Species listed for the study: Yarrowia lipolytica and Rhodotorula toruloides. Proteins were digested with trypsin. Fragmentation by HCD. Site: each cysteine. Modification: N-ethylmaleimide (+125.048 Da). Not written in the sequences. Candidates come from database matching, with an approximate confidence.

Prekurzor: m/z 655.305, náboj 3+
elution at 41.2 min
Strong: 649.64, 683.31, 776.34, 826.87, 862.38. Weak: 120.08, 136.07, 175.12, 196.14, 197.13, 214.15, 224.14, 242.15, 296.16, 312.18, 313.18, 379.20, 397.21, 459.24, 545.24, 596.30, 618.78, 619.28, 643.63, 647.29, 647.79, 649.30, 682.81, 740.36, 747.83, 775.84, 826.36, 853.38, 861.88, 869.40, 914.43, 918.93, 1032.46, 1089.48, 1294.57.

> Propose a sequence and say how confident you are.
QLATGEAGFGYEGSHFHR
Conf.: very strong, 99%

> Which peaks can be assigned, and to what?
826.87	b16^2
214.15	a2
647.79	y11^2 13C
775.84	y14^2
682.81	y12^2
647.29	y11^2
1089.48	y9
740.36	y6
649.30	prec-H2O^3
861.88	y16^2
869.40	y7
826.36	y15^2
545.24	y9^2
175.12	y1
312.18	y2
242.15	b2
459.24	y3
313.18	b3
136.07	Imm-Y
619.28	y10^2 13C
120.08	Imm-F
397.21	b4-NH3
224.14	b2-H2O
296.16	b3-NH3
596.30	y4
914.43	b10-H2O
1032.46	y8
618.78	y10^2

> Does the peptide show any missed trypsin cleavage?
Zero missed sites.

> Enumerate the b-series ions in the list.
b2, b3 and b16.

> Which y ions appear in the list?
y1, y2, y3, y4, y6, y7, y8, y9, y10, y11, y12, y14, y15 and y16.